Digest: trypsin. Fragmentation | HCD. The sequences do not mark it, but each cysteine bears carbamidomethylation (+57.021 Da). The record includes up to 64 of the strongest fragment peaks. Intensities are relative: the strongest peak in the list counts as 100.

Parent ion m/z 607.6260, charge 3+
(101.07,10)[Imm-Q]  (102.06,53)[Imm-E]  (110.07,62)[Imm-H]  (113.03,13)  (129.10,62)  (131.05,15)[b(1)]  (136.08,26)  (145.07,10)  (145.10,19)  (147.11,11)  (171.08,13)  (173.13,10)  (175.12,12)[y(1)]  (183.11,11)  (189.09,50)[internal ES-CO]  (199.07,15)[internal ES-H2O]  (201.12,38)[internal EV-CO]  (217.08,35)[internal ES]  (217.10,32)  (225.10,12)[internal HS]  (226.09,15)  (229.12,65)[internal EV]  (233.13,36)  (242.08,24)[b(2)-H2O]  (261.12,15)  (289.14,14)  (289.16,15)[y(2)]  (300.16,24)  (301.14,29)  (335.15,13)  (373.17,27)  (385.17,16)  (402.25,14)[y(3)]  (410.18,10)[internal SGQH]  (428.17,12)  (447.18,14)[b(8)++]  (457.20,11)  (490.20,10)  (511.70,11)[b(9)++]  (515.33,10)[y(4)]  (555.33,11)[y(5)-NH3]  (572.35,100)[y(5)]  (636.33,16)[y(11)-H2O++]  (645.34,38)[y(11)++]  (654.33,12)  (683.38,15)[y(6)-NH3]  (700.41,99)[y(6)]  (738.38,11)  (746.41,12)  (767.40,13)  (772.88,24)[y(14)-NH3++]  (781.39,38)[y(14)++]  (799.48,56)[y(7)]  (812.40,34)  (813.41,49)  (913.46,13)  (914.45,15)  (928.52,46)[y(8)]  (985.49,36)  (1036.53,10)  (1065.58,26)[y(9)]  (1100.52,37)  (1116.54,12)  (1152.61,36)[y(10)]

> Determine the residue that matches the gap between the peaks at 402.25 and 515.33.
The two peaks differ by 113.08; this matches leucine or isoleucine (L/I), residue mass 113.08.

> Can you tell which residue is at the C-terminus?
R = arginine.

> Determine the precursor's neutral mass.
Subtract 1.00728 from the m/z and multiply the result by 3: 1819.856 Da.

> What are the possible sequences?
[Carbamyl]-SESGQHSHEVQGLLNR - very likely, 85%

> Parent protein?
UL16 binding protein 1 (Ulbp1, Q8HWA3), residues 43 to 58.

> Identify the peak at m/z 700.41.
The ion observed at m/z 700.41 is y(6). It represents the last 6 residues (QGLLNR), charge 1+.

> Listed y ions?
y1, y2, y3, y4, y5, y6, y7, y8, y9, y10, y11 and y14.

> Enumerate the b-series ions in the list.
b1, b8 and b9.